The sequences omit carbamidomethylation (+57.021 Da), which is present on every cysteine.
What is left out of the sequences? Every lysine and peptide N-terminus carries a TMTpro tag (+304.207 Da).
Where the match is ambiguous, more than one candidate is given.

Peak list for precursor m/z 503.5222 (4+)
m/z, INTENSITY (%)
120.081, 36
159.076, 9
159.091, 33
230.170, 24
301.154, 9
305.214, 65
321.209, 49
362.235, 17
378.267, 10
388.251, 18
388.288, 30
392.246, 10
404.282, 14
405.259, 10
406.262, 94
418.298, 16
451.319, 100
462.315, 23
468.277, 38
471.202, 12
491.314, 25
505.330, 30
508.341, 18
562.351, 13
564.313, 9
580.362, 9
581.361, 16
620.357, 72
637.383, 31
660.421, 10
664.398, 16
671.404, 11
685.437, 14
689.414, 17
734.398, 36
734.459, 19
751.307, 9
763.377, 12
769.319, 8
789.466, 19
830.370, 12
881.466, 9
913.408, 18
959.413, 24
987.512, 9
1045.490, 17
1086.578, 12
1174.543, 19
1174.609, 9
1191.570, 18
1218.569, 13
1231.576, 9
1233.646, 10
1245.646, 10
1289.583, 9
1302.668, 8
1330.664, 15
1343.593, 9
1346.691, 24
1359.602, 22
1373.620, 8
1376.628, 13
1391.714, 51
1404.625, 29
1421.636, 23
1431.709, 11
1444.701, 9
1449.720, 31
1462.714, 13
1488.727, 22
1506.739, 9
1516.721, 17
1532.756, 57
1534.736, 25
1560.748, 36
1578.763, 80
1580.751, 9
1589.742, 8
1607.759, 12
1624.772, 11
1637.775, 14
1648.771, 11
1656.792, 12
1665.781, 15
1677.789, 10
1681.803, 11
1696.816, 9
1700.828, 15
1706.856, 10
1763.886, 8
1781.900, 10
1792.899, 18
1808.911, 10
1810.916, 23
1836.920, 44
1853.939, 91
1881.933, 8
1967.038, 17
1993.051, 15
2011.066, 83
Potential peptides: no confident match

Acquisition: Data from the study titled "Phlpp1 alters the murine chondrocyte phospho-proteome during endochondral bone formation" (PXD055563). The origin of the sample is Mus musculus. Conditions of this sample: material: chondrocytes; extract: total protein (unenriched); fraction: 10. Protein digestion was performed with trypsin. Mass spectrometer used: Orbitrap Fusion Lumos.